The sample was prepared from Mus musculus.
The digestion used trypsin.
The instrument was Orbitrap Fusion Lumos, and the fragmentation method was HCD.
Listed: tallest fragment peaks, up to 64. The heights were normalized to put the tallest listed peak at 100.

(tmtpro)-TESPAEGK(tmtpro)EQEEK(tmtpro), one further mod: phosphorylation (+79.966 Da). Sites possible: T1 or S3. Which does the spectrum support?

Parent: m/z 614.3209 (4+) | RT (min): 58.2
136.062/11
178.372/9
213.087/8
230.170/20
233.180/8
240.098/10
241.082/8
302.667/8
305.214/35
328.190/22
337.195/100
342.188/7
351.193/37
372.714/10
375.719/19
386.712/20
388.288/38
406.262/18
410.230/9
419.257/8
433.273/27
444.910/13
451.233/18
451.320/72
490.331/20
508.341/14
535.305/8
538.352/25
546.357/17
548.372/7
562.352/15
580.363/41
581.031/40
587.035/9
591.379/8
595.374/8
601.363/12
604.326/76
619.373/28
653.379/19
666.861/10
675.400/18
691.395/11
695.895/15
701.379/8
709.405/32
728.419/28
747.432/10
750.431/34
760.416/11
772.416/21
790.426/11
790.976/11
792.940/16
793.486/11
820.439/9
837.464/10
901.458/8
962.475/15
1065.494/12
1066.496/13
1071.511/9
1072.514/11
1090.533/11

b1 at 406.262 and b2 at 535.305 will fit S3 but will not fit T1. The modification is located at S3, i.e. (tmtpro)-TES(ph)PAEGK(tmtpro)EQEEK(tmtpro).

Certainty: high
Fragment assignments:
| m/z | ion |
|---|---|
| 305.214 | whole tag |
| 406.262 | b1 |
| 410.230 | y4-H2O++ |
| 451.320 | y1 |
| 535.305 | b2 |
| 562.352 | y2-H2O |
| 580.363 | y2 |
| 601.363 | internal-EGK(tmtpro)-H2O |
| 604.326 | b3-H3PO4 |
| 619.373 | internal-EGK(tmtpro) |
| 691.395 | y3-H2O |
| 695.895 | b8-H3PO4++ |
| 701.379 | b4-H3PO4 |
| 709.405 | y3 |
| 728.419 | y7++ |
| 747.432 | internal-GK(tmtpro)EQ |
| 760.416 | b9-H3PO4++ |
| 772.416 | b5-H3PO4 |
| 792.940 | y8++ |
| 820.439 | y4-NH3 |
| 837.464 | y4 |
| 901.458 | b6-H3PO4 |